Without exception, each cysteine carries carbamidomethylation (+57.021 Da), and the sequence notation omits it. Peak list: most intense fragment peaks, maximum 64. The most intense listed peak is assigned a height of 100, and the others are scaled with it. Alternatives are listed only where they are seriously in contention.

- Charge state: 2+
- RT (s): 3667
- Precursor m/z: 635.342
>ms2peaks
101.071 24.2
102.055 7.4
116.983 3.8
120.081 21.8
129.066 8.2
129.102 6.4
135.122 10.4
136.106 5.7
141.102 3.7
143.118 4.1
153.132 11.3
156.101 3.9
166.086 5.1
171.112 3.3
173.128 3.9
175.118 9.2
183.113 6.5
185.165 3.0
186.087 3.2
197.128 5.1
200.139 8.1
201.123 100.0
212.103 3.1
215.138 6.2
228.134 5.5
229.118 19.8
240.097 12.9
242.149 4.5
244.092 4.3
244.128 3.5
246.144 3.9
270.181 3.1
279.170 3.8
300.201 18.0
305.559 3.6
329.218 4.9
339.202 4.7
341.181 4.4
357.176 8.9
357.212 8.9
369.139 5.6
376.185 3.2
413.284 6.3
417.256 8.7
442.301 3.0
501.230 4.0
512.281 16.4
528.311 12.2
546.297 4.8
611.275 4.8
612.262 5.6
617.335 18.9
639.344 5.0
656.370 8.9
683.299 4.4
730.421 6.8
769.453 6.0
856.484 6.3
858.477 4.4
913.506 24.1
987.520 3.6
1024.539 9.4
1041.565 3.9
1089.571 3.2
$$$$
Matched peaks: y1 (153.13), y2 (300.20), y3 (413.28), y4 (528.31), y5 (656.37), y6 (769.45), y7 (856.48), y8 (913.51), y9 (1041.57), b2 (229.12), b3 (357.18), b5 (501.23), y1-H2O (135.12), y1-NH3 (136.11), y5-NH3 (639.34), y9-NH3 (1024.54), y9-H2O++ (512.28), a2 (201.12), internal-QG (186.09), internal-IQ (242.15), internal-QD (244.09), internal-DIF (376.19), Q immonium (101.07), F immonium (120.08)
Candidates:
#1 DIQGSLQDIFK[+6.0201] - very high, 99%
Modified residues: a heavy SILAC label on K11
Chemical formula: C50[13C]6H90N14O19
Monoisotopic mass: 1268.6708 Da
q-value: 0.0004
Observed mass: 1268.669 Da

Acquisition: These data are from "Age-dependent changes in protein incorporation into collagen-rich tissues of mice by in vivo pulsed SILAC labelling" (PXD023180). Species: Mus musculus. Sample conditions: treatment: pulsed SILAC heavy lysine diet. Protease: trypsin. Fragmentation was done with HCD.